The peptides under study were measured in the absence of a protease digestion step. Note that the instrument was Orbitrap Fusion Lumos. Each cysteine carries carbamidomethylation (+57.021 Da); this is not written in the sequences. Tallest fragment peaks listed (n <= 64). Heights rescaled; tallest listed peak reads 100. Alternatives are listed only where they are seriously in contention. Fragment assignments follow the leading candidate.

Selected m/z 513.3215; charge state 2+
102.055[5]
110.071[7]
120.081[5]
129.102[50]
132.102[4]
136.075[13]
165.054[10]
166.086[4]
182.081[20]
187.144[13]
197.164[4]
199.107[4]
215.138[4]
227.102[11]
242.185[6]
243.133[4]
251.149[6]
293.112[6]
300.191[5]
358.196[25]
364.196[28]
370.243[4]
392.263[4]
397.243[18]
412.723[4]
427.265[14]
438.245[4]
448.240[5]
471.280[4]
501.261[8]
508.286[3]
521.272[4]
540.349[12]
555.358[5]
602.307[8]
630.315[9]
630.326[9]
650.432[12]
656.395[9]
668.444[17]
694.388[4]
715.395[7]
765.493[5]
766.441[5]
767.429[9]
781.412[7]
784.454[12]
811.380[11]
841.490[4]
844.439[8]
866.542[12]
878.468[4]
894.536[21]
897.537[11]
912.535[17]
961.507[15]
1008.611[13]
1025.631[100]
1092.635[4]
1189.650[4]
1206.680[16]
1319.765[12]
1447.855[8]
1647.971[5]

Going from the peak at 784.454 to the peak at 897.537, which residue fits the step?
The difference is 113.083, which corresponds to leucine or isoleucine (L/I), residue mass 113.084.

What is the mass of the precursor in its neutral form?
1024.628 Da, where the mass equals 2 times (m/z − 1.00728).

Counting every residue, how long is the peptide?
Length: 9 residues.

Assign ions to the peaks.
[(132.102, "y_1"), (358.196, "y_3"), (471.280, "y_4"), (300.191, "y_5++"), (656.395, "y_6"), (784.454, "y_7"), (897.537, "y_8"), (242.185, "b_2"), (370.243, "b_3"), (427.265, "b_4"), (555.358, "b_5"), (668.444, "b_6"), (765.493, "b_7"), (894.536, "b_8"), (243.133, "y_2-H2O"), (766.441, "y_7-H2O"), (767.429, "y_7-NH3"), (650.432, "b_6-H2O"), (866.542, "a_8"), (1025.631, "precursor"), (102.055, "immonium E")]

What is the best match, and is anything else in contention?
KLQGKLPEL (99%)

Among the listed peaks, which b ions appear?
b2, b3, b4, b5, b6, b7 and b8.

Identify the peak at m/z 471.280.
The ion at m/z 471.280 is y_4, corresponding to the last 4 residues (LPEL), charge 1+.

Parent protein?
Phosphoribosylformylglycinamidine synthase (PFAS, O15067, Homo sapiens), residues 25 to 33.

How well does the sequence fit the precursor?
The deviation from the calculated m/z of 513.3213 is +0.4 ppm.